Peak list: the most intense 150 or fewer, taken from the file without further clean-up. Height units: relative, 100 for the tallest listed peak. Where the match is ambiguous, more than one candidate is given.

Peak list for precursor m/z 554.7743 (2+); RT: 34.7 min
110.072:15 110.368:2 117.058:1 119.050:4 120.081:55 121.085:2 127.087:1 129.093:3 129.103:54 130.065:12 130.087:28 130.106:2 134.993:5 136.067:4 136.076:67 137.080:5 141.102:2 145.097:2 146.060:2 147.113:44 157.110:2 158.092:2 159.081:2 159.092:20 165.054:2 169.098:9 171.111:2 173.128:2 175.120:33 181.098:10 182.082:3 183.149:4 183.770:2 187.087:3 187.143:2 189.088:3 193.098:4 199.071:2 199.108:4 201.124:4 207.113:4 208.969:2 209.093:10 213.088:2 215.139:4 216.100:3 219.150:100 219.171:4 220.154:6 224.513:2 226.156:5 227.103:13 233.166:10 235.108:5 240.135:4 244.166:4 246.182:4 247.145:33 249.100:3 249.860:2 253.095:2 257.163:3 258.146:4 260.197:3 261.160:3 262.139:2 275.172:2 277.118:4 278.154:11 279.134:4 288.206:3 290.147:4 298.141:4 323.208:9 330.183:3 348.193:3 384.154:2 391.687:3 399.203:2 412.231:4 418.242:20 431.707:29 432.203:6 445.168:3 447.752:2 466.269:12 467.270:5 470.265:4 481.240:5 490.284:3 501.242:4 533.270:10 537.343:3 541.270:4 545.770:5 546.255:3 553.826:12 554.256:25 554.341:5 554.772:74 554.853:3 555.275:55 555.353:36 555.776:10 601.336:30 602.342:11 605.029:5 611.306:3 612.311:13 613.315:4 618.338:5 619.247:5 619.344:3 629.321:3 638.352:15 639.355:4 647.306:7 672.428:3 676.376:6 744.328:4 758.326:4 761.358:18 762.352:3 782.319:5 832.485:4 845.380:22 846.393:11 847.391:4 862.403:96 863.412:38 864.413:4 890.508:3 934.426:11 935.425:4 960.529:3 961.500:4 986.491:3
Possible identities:
* FVTNNDKDR - near certain
Molecular formula: C46H73N15O17
Mass error: +2.8 ppm
Share of listed intensity explained: 47%
Bonds covered: 8 of 8
Protein: DNA-dependent metalloprotease SPRTN (SPRTN, Q9H040)
Position in protein: 119-127
Species: Homo sapiens
Order not fixed by the main ion series: none
Marked peaks: 120.081 is F immonium; 121.085 is F immonium M+1; 157.110 is y1-H2O; 158.092 is y1-NH3; 173.128 is int VT-CO; 175.120 is y1; 201.124 is int VT; 216.100 is int TN; 219.150 is a2; 220.154 is a2 M+1; 247.145 is b2; 290.147 is y2; 330.183 is b3-H2O; 348.193 is b3; 418.242 is y3; 431.707 is y7++; 445.168 is int TNND; 481.240 is y8++; 533.270 is y4; 545.770 is parent-H2O++; 546.255 is parent-NH3++; 554.772 is parent++; 555.275 is parent++ M+1; 555.776 is parent++ M+2; 647.306 is y5; 744.328 is y6-NH3; 761.358 is y6; 845.380 is y7-NH3; 862.403 is y7; 863.412 is y7 M+1; 864.413 is y7 M+2; 934.426 is b8; 935.425 is b8 M+1

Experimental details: Sample origin: Homo sapiens. Fragmentation used: HCD.